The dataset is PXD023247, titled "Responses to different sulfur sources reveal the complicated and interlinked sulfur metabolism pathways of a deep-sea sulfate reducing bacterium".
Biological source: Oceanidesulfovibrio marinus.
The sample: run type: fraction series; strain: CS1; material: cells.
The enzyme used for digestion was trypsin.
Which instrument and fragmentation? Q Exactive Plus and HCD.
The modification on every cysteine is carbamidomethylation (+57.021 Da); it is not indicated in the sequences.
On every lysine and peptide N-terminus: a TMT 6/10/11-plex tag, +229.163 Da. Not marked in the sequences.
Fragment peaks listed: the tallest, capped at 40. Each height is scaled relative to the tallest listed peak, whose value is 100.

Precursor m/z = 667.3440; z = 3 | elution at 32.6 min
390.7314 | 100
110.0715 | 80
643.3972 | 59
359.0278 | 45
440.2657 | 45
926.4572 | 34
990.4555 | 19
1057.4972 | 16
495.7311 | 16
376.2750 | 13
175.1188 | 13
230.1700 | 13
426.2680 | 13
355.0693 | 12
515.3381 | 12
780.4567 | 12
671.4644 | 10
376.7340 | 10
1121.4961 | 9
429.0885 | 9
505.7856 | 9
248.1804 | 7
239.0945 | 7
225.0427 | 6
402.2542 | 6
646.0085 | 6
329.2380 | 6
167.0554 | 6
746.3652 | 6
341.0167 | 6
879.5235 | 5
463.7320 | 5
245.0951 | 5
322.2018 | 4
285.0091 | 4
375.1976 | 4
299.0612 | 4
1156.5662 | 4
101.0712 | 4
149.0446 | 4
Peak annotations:
immonium Q	101.07
immonium H	110.07
y1	175.12
whole tag	230.17
int(PM(ox))	245.10
y3	375.20
b5^2+	390.73
b2	402.25
b6^2+	440.27
y8-CH4SO^2+	463.73
y8^2+	495.73
b7^2+	505.79
b3	515.34
b4	643.40
prec-CH4SO^3+	646.01
y6	746.37
b5	780.46
b6	879.52
y8-CH4SO	926.46
y8	990.46
y9-CH4SO	1057.50
y9	1121.50
y10-CH4SO	1156.57
Call: TAIQHVMPM(ox)LEEAER [99%]
Protein match: Ribonuclease R (rnr, A0ABX6N9Z5) | Residues: 396-410 | Species: Oceanidesulfovibrio marinus | Residues the ladder does not order: T1-A2, P8-M9, L10-E12, A13-E14